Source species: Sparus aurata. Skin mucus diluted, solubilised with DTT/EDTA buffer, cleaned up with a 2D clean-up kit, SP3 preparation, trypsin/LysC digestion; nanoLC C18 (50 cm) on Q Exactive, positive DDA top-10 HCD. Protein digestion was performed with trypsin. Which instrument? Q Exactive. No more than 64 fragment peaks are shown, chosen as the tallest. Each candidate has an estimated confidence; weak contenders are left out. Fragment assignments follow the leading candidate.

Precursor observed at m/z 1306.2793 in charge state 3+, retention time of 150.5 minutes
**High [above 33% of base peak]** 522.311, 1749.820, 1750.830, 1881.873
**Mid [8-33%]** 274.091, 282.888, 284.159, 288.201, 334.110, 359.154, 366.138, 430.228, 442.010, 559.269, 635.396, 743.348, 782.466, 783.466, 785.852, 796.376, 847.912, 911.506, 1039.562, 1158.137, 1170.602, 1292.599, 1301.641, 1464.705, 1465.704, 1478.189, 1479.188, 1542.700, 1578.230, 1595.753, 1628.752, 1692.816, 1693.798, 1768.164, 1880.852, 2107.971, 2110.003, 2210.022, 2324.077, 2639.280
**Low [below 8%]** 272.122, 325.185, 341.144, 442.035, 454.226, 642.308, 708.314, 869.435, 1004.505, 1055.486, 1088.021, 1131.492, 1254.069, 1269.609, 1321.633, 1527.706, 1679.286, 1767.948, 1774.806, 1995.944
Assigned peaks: y2 +LR 288.201 | y4 +PH 522.311 | y5 +L 635.396 | y6 +F 782.466 | y7 +E 911.506 | y8 +Q 1039.562 | y13++ 847.912 | y16 +LMG 1995.944 | y17 +N 2110.003 | y17++ 1055.486 | b4 430.228 | b5 +E 559.269 | b3-H2O 284.159 | b6-H2O 642.308 | b7-H2O 743.348 | b11-H2O 1131.492 | int QET-H2O 341.144 | int QET 359.154
Interpretation: STLQETTAEGMQTTLNTNLMGPM[Oxidation]YM[Oxidation]TQEFLPHLR [60%] / STLQETTAEGMQTTLNTNLM[Oxidation]GPMYM[Oxidation]TQEFLPHLR [15%] / STLQETTAEGMQTTLNTNLM[Oxidation]GPM[Oxidation]YMTQEFLPHLR [10%]